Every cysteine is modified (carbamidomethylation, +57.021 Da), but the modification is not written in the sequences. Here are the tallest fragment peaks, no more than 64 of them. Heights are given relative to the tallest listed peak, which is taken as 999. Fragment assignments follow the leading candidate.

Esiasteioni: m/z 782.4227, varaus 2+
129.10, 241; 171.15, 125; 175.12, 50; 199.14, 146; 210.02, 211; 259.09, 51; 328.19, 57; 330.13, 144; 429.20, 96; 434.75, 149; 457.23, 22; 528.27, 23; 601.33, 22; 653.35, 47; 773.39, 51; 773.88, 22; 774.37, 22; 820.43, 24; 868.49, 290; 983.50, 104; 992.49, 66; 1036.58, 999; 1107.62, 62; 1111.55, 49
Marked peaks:
1036.58: y10+
868.49: y8+
434.75: y8++
199.14: b2+
330.13: int(EEA)
171.15: a2+
429.20: int(VEEA)
1107.62: y11+
328.19: b3+
259.09: int(EE)
175.12: y1+
528.27: b5+
457.23: b4+
601.33: y5+
Top candidate: VVEEAPAPGLSPELR [very strong]
Formula: C69H114N18O23
Precursor error: +0.3 ppm
Share of listed intensity explained: 73%
Bond coverage: 7 of 14
Source protein: Biotin carboxylase (mccA, Q88FM2)
Protein's organism: Pseudomonas putida
Stretches of unproven order: P6-A7, P8-L10, S11-L14

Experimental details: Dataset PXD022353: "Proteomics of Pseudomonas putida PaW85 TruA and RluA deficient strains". Sample from Pseudomonas putida KT2440. The sample: strain: PaW85 (KT2440 isogenic); material: whole cells; genotype: truA deletion; medium: M9 glucose + casamino acids; time: mid-log phase. Digested with trypsin. MS/MS acquired on LTQ Orbitrap XL.